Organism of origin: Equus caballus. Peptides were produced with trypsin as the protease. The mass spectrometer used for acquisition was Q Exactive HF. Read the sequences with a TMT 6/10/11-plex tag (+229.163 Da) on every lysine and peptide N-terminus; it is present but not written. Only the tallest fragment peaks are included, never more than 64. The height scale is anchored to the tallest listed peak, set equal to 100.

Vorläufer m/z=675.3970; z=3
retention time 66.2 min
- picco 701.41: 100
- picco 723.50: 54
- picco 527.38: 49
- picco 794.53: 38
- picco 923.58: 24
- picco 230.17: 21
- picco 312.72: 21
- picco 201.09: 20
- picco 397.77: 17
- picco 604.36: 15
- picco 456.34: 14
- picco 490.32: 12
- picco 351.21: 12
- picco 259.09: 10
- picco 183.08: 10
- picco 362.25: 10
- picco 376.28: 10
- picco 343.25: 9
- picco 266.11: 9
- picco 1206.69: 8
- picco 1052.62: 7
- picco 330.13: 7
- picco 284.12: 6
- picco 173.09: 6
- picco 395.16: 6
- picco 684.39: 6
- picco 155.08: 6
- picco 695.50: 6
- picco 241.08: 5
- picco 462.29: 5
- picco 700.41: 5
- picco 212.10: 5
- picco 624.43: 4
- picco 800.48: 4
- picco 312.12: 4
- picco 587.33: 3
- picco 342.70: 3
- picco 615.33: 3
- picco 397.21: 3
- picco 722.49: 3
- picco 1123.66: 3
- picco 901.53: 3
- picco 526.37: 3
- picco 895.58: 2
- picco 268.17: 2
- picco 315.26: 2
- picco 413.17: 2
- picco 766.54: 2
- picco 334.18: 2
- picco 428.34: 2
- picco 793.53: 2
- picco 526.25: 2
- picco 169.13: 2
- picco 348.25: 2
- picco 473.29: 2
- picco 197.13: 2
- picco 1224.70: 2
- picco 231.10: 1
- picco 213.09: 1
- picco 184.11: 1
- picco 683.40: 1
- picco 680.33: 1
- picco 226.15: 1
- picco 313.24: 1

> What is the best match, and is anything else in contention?
LIAPVAEEATVPNNK (firm)

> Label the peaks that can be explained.
m/z 376.28: y1
m/z 490.32: y2
m/z 604.36: y3
m/z 701.41: y4
m/z 351.21: y4^2
m/z 800.48: y5
m/z 901.53: y6
m/z 343.25: b1
m/z 456.34: b2
m/z 527.38: b3
m/z 624.43: b4
m/z 723.50: b5
m/z 794.53: b6
m/z 923.58: b7
m/z 1052.62: b8
m/z 1123.66: b9
m/z 1224.70: b10
m/z 473.29: y2-NH3
m/z 587.33: y3-NH3
m/z 683.40: y4-H2O
m/z 684.39: y4-NH3
m/z 342.70: y4-NH3^2
m/z 1206.69: b10-H2O
m/z 315.26: a1
m/z 428.34: a2
m/z 695.50: a5
m/z 766.54: a6
m/z 895.58: a7
m/z 155.08: int. AT-H2O
m/z 169.13: int. PV-CO
m/z 173.09: int. AT
m/z 183.08: int. AE-H2O
m/z 184.11: int. PN-CO
m/z 197.13: int. PV
m/z 201.09: int. AE
m/z 212.10: int. PN
m/z 231.10: int. EE-CO
m/z 241.08: int. EE-H2O
m/z 259.09: int. EE
m/z 268.17: int. APV
m/z 312.12: int. AEE-H2O
m/z 330.13: int. AEE
m/z 397.21: int. PVAE
m/z 526.25: int. PVAEE
m/z 230.17: intact tag

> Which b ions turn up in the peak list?
b1, b2, b3, b4, b5, b6, b7, b8, b9 and b10.

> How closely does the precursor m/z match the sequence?
Theory gives m/z 675.3979; the error is then -1.4 ppm.